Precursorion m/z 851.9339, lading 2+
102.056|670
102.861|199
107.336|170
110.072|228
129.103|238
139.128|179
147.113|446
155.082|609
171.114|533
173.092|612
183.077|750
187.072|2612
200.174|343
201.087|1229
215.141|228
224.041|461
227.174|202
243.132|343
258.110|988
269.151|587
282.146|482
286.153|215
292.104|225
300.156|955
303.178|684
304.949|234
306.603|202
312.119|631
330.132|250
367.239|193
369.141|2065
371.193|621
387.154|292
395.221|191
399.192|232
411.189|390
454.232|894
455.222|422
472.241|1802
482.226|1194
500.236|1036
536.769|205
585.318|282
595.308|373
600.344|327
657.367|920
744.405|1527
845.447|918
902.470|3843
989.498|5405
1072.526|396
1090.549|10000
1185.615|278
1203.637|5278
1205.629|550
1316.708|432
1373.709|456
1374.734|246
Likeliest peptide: EAEGLLTSGTSGPSINR[Methyl] - very likely
Modified residues: methylation on R17; Molecular formula: C70H119N21O28; Calculated monoisotopic mass: 1701.8533 Da; Precursor error: -0.1 ppm; Intensity explained: 86%; Backbone bonds with an ion: 12 of 16; Source protein: Probable 2-ketogluconate reductase (yvcT, O32264); Residues: 45-61; Taxon: Bacillus subtilis; Neutral mass: 1701.853 Da; Residues the ladder does not order: E1-A2, P13-I15, N16-R17
Peak annotations: 102.06 (a1) | 155.08 (int. GP) | 171.11 (int. GL) | 173.09 (a2) | 183.08 (b2-H2O) | 187.07 (int. EG) | 201.09 (b2) | 215.14 (int. LT) | 227.17 (int. LL) | 258.11 (int. AEG) | 282.15 (int. EGL-H2O) | 286.15 (y2-NH3) | 300.16 (int. EGL) | 303.18 (y2) | 312.12 (b3-H2O) | 330.13 (b3) | 369.14 (b4-H2O) | 371.19 (int. AEGL) | 387.15 (b4) | 472.24 (a5) | 482.23 (b5-H2O) | 500.24 (b5) | 536.77 (y11-H2O^2) | 595.31 (b6-H2O) | 600.34 (y5) | 657.37 (y6) | 744.41 (y7) | 845.45 (y8) | 902.47 (y9) | 989.50 (y10) | 1072.53 (y11-H2O) | 1090.55 (y11) | 1185.62 (y12-H2O) | 1203.64 (y12) | 1316.71 (y13)

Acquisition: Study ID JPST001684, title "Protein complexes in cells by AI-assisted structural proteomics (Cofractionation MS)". Sampled organism(s): Bacillus subtilis subsp. subtilis str. 168. Sample conditions: strain: 168. Proteins were cut into peptides with trypsin. The spectra were recorded on Q Exactive.